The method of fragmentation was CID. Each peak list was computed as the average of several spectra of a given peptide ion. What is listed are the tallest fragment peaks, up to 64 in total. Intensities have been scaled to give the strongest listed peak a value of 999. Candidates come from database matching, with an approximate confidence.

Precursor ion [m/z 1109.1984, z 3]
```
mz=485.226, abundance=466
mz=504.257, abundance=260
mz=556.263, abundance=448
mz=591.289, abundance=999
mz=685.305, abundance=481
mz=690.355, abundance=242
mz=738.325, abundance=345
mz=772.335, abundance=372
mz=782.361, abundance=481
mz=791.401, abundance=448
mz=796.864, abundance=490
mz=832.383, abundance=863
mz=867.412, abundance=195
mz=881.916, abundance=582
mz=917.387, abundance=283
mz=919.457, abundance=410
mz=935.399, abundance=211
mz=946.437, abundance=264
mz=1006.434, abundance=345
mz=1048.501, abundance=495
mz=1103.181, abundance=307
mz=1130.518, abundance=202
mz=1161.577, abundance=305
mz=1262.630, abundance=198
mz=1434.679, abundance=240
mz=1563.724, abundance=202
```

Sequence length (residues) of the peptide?
33 residues.

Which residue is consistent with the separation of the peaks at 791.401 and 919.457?
The residue matching the gap of 128.056 is glutamine (Q), residue mass 128.059.

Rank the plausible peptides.
1. AAAEAAAESYASALSEVAVEN[Deamidated]GTLEQTVSDLEK	99%

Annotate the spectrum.
y4 (504.257), y5 +S (591.289), y6 +V (690.355), y7 +T (791.401), y8 +Q (919.457), y9 +E (1048.501), y10 +L (1161.577), y11 +T (1262.630), y13 +N[Deamidated]G (1434.679), y14 +E (1563.724), y14^2+ (782.361), y16^2+ +AV (867.412), b6 (485.226), b7 +A (556.263), b8 +E (685.305), b9 +S (772.335), b10 +Y (935.399), b11 +A (1006.434), b10-H2O (917.387), parent-H2O^3+ (1103.181)

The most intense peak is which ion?
That peak, m/z 591.289, is y5: the last 5 residues (SDLEK), charge 1+.

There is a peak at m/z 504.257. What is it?
Ion: y4. m/z: 504.257. Corresponds to the last 4 residues (DLEK), charge 1+.